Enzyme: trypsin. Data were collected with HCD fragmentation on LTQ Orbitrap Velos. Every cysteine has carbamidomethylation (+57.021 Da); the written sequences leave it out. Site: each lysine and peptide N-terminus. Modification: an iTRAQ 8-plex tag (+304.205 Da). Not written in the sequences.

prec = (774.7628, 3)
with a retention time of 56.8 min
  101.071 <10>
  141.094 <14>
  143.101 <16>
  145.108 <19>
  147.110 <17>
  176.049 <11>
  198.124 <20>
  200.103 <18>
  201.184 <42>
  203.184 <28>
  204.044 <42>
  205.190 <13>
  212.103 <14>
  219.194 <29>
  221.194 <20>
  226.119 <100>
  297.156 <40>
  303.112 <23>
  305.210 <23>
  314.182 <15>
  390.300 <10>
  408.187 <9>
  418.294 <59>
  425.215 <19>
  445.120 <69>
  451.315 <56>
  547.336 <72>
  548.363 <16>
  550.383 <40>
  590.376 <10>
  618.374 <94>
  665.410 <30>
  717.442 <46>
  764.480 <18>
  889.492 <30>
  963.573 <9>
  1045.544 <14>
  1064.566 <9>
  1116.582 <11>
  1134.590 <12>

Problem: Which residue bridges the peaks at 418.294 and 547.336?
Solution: That is a gap of 129.042, so it matches glutamate (E) (residue mass 129.043).

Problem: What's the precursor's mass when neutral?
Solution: 2321.267 Da, obtained as 3 × (m/z − 1.00728).

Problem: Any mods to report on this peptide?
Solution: None to report.

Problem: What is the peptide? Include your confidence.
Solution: IEAVGDSSAPQAQVDVK
Estimated confidence: 99%

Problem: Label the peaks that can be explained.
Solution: imm Q = 101.071; internal PQ-CO = 198.124; internal QA = 200.103; internal PQ = 226.119; internal APQ = 297.156; tag ion = 305.210; a1 = 390.300; b1 = 418.294; internal PQAQ = 425.215; y1 = 451.315; b2 = 547.336; y2 = 550.383; a3 = 590.376; b3 = 618.374; y3 = 665.410; b4 = 717.442; y4 = 764.480; b6 = 889.492; y6 = 963.573; b8-H2O = 1045.544; b9-H2O = 1116.582; b9 = 1134.590